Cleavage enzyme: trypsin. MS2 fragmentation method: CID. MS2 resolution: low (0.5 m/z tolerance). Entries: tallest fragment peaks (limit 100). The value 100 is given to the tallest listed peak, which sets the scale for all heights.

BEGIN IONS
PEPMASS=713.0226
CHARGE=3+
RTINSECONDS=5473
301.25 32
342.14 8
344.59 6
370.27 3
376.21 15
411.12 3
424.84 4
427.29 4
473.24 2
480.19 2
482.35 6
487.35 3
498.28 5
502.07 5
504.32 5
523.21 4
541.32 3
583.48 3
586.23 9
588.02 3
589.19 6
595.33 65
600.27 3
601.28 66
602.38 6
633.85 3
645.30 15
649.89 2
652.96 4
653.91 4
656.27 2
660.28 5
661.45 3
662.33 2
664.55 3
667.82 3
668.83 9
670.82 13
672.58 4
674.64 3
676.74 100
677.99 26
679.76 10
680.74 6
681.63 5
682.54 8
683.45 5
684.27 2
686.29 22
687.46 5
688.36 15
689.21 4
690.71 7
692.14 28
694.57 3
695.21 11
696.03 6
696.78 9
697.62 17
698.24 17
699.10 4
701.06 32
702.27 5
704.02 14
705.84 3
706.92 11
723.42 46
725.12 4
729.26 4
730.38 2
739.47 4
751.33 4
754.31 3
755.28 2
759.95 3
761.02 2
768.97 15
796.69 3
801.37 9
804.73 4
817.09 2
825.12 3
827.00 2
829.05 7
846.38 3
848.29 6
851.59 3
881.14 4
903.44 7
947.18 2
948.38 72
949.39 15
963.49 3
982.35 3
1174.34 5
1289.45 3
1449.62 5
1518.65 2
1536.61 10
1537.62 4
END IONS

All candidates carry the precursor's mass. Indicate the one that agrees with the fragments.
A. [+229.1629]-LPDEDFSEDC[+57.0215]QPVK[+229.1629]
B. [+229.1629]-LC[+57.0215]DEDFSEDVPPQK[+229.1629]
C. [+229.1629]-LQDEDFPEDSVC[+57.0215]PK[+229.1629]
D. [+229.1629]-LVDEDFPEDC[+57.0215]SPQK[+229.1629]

D, peptide [+229.1629]-LVDEDFPEDC[+57.0215]SPQK[+229.1629].

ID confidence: 0.99
Matched peaks:
301.25	y3++
376.21	y1
504.32	y2
523.21	b7++
586.23	y8-H2O++
595.33	y8++
601.28	y3
602.38	y3 M+1
645.30	b9++
668.83	y9++
686.29	b4
687.46	b4 M+1
688.36	y4
689.21	y4 M+1
706.92	parent-H2O+++
768.97	b11++
801.37	b5
948.38	b6
949.39	b6 M+1
963.49	y6
1289.45	b9
1449.62	b10
1518.65	b11-H2O
1536.61	b11
1537.62	b11 M+1